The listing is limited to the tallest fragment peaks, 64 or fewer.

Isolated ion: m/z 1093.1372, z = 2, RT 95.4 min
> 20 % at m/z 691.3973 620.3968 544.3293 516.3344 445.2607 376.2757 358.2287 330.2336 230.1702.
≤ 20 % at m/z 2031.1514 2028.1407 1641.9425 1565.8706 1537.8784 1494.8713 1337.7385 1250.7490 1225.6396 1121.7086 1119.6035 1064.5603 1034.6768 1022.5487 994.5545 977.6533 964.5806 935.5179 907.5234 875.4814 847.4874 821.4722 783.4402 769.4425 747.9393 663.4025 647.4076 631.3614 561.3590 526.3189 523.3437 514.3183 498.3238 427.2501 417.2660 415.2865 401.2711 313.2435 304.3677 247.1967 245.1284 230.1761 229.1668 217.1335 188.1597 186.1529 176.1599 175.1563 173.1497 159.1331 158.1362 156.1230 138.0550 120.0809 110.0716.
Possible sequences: {"(+229.16)-QSVFPFESGK(+229.16)PFK(+229.16)": "very strong"}
Chemical formula: C96[13C]12H164N19[15N]3O25; Calculated monoisotopic mass: 2184.2552 Da; Precursor error: +2.1 ppm; Explained intensity: 83%; Protein match: Galectin-3 (LGALS3, P17931); Protein positions: 187-199; Measured neutral mass: 2184.260 Da; Stretches of unproven order: P5-F6
Fragment assignments: immonium F (120.08), int(FP-CO) (217.13), intact tag (230.17), int(FP) (245.13), a1 (330.23), b1 (358.23), y1 (376.28), int(GK(+229.16)) (415.29), a2 (417.27), b2-H2O (427.25), b2 (445.26), a3 (516.33), y2 (523.34), b3-H2O (526.32), b3 (544.33), y6^2 (561.36), y3 (620.40), int(ESGK(+229.16)) (631.36), a4 (663.40), b4 (691.40), y9^2 (747.94), b10^2 (783.44), y10^2 (821.47), int(PFESGK(+229.16)) (875.48), a6 (907.52), b6 (935.52), y4 (977.65), y5 (1034.68), b7 (1064.56), y6 (1121.71), y7 (1250.75), y9 (1494.87), a10 (1537.88), b10 (1565.87), y10 (1641.94)

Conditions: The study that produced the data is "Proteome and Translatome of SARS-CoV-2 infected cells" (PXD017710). The sample was obtained from Homo sapiens. The sample: run type: fraction series; material: cells; fraction: 7. The protease here was trypsin. The instrument was Q Exactive HF, and the fragmentation method was HCD.